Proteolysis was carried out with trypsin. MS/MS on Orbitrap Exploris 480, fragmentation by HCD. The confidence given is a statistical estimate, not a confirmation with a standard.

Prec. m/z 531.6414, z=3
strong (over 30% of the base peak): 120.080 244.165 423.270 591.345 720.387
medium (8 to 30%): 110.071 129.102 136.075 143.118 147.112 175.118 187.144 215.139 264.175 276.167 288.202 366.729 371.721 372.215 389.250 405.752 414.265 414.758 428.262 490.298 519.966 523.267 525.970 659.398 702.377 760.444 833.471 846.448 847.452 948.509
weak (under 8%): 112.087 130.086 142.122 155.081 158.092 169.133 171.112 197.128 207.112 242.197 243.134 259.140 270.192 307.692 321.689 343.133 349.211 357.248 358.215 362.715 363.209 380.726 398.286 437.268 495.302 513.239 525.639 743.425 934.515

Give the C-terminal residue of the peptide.
The residue is arginine (R).

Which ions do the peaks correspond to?
175.118 -> y1 | 276.167 -> y2 | 389.250 -> y3 | 490.298 -> y4 | 591.345 -> y5 | 720.387 -> y6 | 833.471 -> y7 | 934.515 -> y8 | 270.192 -> b2 | 398.286 -> b3 | 659.398 -> b5 | 760.444 -> b6 | 380.726 -> b6++ | 437.268 -> b7++ | 158.092 -> y1-NH3 | 259.140 -> y2-NH3 | 702.377 -> y6-H2O | 264.175 -> b4-H2O++ | 321.689 -> b5-NH3++ | 743.425 -> b6-NH3 | 371.721 -> b6-H2O++ | 372.215 -> b6-NH3++ | 428.262 -> b7-H2O++ | 242.197 -> a2 | 525.639 -> prec-H2O+++ | 525.970 -> prec-NH3+++ | 187.144 -> internal TL-CO | 197.128 -> internal TL-H2O | 215.139 -> internal TL | 243.134 -> internal LE | 112.087 -> imm(R-NH3) | 120.080 -> imm(F)

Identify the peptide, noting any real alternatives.
1. RIKFNTLETTLTR: confident